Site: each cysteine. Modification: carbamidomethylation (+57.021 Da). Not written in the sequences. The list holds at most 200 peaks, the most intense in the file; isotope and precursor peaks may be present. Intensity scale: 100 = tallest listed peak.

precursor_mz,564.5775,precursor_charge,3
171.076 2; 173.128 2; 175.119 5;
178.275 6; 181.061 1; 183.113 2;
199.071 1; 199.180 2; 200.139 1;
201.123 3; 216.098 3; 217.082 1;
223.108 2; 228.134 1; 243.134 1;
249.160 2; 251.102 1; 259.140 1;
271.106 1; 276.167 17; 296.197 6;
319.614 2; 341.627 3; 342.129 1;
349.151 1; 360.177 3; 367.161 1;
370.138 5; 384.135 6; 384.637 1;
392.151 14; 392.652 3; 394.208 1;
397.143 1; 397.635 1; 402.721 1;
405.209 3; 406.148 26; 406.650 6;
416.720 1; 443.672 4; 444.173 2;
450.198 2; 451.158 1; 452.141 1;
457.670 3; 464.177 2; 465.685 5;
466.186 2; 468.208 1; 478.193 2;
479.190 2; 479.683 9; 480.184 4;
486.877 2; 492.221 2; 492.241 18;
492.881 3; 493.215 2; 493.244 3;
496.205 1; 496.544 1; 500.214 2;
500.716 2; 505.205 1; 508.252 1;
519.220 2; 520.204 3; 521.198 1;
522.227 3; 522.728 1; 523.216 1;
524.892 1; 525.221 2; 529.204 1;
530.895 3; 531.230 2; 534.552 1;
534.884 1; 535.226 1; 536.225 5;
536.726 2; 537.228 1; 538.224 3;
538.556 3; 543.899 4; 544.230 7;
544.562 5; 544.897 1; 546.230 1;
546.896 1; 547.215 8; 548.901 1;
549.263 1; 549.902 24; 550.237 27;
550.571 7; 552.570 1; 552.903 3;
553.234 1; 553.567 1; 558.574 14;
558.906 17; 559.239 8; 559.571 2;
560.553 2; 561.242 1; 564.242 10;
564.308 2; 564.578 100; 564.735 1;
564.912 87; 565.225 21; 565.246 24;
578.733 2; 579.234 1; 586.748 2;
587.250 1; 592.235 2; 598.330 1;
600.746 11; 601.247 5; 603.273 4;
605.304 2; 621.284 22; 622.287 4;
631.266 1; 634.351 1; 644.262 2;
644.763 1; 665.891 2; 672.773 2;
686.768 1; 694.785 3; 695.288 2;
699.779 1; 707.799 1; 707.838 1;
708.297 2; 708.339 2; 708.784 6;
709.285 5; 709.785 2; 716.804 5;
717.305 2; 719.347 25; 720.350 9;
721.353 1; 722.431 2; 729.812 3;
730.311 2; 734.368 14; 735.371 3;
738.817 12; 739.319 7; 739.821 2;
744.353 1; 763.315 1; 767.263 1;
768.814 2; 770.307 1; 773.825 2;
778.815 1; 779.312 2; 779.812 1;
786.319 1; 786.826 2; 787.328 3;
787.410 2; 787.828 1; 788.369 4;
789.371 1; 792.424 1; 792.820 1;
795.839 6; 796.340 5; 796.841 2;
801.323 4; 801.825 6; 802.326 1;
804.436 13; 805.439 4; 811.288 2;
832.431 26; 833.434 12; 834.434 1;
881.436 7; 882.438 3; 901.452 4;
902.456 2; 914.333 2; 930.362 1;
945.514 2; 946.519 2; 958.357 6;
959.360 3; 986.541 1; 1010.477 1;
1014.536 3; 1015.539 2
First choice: TNSNLNEFLESETR + a calcium ion in place of two protons (+37.947 Da) (site open)
Estimated confidence: high
Organism: Saccharomyces cerevisiae
Peak identities: precursor+++ at 564.578, precursor+++ isotope at 564.912, precursor+++ 2nd isotope at 565.246, y5 at 621.284, y4 at 492.241, precursor-NH3+++ at 558.906, y2 at 276.167, y6 at 734.368, precursor-H2O+++ at 558.574, y12++ at 738.817, precursor-NH3+++ isotope at 559.239, y12++ isotope at 739.319, y7 at 881.436, b8 at 958.357, y13++ at 795.839, y13++ isotope at 796.340, y1 at 175.119, y5 isotope at 622.287, y5-H2O at 603.273, y6 isotope at 735.371, y12-H2O++ at 729.812, y13+++ at 530.895, y3 at 405.209, y7 isotope at 882.438, y13-NH3++ at 787.328, b2 at 216.098, y4 isotope at 493.244, y12+++ at 492.881, b8 isotope at 959.360, y13++ 2nd isotope at 796.841, precursor-NH3+++ 2nd isotope at 559.571, y12-H2O++ isotope at 730.311, y12+++ isotope at 493.215, y13-H2O++ at 786.826, b7 at 811.288, y13+++ isotope at 531.230, y12++ 2nd isotope at 739.821, y13-NH3++ isotope at 787.828, y2-NH3 at 259.140, a8 at 930.362, b2-NH3 at 199.071

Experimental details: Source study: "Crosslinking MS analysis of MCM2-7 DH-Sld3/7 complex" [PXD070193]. The sample material stems from Saccharomyces cerevisiae. Conditions of this sample: run type: fraction series; material: purified MCM2-7 double hexamer-Sld3/Sld7 protein complex; treatment: BS3 crosslinking; dose: 5 mM BS3; extract: tryptic peptides, size exclusion enriched crosslinked peptides; fraction: SEC fraction 10. The proteins had been digested by trypsin. The mass spectrometer used for acquisition was Orbitrap Fusion Lumos.